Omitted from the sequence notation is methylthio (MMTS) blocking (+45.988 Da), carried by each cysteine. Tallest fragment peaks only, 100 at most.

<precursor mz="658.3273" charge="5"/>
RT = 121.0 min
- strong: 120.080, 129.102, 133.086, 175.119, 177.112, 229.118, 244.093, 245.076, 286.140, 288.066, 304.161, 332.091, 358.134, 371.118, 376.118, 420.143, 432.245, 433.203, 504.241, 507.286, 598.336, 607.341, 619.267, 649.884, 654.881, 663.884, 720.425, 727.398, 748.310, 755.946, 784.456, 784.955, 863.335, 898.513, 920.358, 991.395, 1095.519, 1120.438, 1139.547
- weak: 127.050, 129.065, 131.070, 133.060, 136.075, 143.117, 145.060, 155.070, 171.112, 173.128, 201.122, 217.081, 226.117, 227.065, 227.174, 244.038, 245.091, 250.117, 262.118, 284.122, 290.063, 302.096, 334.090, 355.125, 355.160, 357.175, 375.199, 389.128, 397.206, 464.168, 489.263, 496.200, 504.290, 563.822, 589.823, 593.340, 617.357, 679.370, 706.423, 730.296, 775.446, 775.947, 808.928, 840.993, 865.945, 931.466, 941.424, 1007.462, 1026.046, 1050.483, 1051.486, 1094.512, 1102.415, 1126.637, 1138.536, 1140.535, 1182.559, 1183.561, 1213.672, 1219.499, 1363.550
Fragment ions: 175.119 y1 +R; 304.161 y2 +E; 433.203 y3 +E; 504.241 y4 +A; 619.267 y5 +D; 748.310 y6 +E; 863.335 y7 +D; 920.358 y8 +G; 991.395 y9 +A; 496.200 y9^2+; 1120.438 y10 +E; 1219.499 y11 +V; 1363.550 y13 +GS; 489.263 b5; 617.357 b6 +K; 507.286 b10^2+; 1126.637 b11 +L; 563.822 b11^2+; 1213.672 b12 +S; 607.341 b12^2+; 663.884 b13^2+ +L; 720.425 b14^2+ +L; 755.946 b15^2+ +A; 784.456 b16^2+ +G; 840.993 b17^2+ +L; 898.513 b18^2+ +D; 730.296 y6-18; 1102.415 y10-18; 598.336 b12-18^2+; 654.881 b13-18^2+; 775.446 b16-18^2+; 775.947 b16-17^2+; 1026.046 b21-18^2+; 127.050 internal-GS-18; 129.065 internal-AG; 143.117 internal-GL-28; 145.060 internal-GS; 171.112 internal-GL; 173.128 internal-LS-28; 201.122 internal-LS; 217.081 internal-DE-28; 227.065 internal-DE-18; 227.174 internal-LL; 229.118 internal-DL; 244.093 internal-AGD; 245.076 internal-DE; 284.122 internal-PAD; 286.140 internal-GLD; 302.096 internal-DEG; 357.175 internal-AGLD; 389.128 internal-DEGS; 397.206 internal-PADL; 784.955 b16^2+ 13C
Best candidate: KATSTKPADLLSLLAGLDEGSVEAGDEDAEER
ID confidence: almost certain, 99%
PTMs: none | Chemical formula: C137H227N37O56 | Calculated monoisotopic mass: 3286.6052 Da | Bond coverage: 23 of 31 | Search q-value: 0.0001 | Measured neutral mass: 3286.600 Da | Stretches of unproven order: K1-T5, P7-L10, G20-S21

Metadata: Taxon: Marchantia polymorpha. Protease used: trypsin. Tandem mass spectra were obtained on Orbitrap Exploris 480 by means of HCD fragmentation.